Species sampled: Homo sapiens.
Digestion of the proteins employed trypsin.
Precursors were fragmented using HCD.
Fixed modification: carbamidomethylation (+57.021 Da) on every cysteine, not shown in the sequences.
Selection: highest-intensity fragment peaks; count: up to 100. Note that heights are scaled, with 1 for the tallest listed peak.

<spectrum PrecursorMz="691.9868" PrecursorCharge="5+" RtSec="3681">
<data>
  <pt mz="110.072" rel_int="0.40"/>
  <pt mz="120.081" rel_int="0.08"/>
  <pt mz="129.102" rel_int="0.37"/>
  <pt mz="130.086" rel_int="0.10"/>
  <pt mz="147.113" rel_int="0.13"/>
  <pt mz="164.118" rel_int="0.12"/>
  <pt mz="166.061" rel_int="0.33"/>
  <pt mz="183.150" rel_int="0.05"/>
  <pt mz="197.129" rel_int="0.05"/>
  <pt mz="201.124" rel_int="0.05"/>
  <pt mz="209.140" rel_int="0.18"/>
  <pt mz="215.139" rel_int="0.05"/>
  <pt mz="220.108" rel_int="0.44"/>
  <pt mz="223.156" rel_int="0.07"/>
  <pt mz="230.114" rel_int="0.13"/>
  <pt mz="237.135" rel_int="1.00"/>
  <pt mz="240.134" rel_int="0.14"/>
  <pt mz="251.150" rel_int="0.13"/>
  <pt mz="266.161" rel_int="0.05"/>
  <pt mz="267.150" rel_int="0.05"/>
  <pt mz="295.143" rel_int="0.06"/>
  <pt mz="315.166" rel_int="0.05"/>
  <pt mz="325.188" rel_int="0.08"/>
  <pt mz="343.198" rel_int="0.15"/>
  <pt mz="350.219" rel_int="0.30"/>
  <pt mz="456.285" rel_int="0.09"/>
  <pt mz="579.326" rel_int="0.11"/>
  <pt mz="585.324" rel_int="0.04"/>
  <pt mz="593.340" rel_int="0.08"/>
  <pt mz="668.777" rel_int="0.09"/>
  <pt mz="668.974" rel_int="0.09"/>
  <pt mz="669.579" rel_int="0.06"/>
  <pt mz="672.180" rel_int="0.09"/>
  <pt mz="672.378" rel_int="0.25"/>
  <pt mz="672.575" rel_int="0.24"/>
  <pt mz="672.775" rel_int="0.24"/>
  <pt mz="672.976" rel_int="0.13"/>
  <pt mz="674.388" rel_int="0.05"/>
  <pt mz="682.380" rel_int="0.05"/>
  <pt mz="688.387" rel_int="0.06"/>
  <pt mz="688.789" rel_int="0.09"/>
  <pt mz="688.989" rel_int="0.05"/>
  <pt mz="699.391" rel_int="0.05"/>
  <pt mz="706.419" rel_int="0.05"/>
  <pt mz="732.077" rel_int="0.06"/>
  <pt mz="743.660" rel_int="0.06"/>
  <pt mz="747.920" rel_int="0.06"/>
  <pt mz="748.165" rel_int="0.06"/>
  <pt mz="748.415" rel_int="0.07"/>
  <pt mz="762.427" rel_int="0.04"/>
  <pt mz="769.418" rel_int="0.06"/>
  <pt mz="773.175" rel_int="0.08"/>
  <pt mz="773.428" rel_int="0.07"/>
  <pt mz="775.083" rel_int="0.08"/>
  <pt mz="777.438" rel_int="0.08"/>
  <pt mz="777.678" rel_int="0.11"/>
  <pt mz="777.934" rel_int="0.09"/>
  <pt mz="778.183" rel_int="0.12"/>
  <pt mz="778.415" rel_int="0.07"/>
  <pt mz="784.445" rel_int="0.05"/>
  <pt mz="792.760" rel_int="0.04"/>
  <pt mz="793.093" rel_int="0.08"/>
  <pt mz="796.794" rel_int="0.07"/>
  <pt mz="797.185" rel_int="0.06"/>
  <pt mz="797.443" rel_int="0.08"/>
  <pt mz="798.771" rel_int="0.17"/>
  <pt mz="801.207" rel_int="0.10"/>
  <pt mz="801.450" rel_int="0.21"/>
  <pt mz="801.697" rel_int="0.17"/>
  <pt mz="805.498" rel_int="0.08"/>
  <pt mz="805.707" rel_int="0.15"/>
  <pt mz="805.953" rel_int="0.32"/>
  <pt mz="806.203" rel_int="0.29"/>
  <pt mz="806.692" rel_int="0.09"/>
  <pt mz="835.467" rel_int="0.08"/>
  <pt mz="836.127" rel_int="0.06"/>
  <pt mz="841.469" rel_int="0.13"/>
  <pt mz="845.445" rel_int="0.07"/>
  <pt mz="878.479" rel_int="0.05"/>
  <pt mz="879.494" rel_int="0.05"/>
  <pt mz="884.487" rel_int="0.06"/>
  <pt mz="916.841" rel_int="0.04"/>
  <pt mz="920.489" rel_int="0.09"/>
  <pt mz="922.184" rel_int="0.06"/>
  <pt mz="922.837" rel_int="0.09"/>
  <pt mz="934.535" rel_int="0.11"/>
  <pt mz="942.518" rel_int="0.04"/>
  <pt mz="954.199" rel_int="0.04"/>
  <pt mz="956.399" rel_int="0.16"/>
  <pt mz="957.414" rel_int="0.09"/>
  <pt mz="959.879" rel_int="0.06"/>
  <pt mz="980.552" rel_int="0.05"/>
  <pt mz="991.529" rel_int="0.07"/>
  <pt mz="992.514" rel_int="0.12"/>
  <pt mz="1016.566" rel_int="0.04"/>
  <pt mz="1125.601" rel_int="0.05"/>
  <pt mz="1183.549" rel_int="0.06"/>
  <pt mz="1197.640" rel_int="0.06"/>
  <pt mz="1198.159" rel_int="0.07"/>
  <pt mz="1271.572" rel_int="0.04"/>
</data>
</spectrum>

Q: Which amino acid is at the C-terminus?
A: That is lysine (K).

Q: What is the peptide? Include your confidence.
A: VHLTQLLEKAEVIAGRMLKFSVFYRNQHK
Match confidence: very strong, 99%

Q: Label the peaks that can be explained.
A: 110.07 (imm(H)), 120.08 (imm(F)), 129.10 (y1-H2O), 130.09 (y1-NH3), 147.11 (y1), 209.14 (a2), 237.14 (b2), 266.16 (y2-H2O), 267.15 (y2-NH3), 325.19 (int LTQ-H2O), 343.20 (int LTQ), 350.22 (b3), 456.29 (int LTQL), 579.33 (b5), 672.18 (y28 5+), 672.38 (b12-H2O 2+), 674.39 (b6-H2O), 682.38 (y5), 688.39 (p-H2O 5+), 732.08 (y18 3+), 775.08 (y19 3+), 798.77 (y20 3+), 805.50 (b7), 841.47 (y21 3+), 845.45 (y6), 884.49 (y22 3+), 922.18 (y23 3+), 934.54 (b8), 959.88 (y24 3+), 991.53 (y16 2+), 992.51 (y7), 1197.64 (y20 2+)